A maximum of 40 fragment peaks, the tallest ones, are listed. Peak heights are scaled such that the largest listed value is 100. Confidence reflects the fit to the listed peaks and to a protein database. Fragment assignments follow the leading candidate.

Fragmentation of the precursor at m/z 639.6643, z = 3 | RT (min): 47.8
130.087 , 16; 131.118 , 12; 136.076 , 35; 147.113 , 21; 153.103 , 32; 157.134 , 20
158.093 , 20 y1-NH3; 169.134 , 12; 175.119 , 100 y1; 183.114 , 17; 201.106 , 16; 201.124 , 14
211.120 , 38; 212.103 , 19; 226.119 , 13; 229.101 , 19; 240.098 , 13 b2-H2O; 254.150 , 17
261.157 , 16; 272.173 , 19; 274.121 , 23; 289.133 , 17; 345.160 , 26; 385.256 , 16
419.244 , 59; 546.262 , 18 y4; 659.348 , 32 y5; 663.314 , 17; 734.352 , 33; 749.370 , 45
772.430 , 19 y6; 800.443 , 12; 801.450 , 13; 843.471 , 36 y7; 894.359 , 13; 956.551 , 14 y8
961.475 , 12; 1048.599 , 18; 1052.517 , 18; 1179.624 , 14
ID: EQLNSSNSTIAILQNER - highly likely, 90%
Modifications: none
Chemical formula: C78H133N25O31
Error: +5.8 ppm
Explained intensity: 27%
Measured neutral mass: 1915.971 Da
Order taken from the database: E1-T9, Q14-E16
Likely co-fragmented peptide: ARVEVERDNLAEDIMR, 3+, precursor 639.33. Ions: y3 419.244, y5 663.314, y6 734.352, y8 961.475

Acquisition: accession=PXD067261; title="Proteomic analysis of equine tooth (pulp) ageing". The sample is from Equus caballus. Sample conditions: material: dental pulp of cheek tooth; extract: guanidine hydrochloride extract. Enzyme used for proteolysis: trypsin. Measurements were performed with Q Exactive HF as the instrument.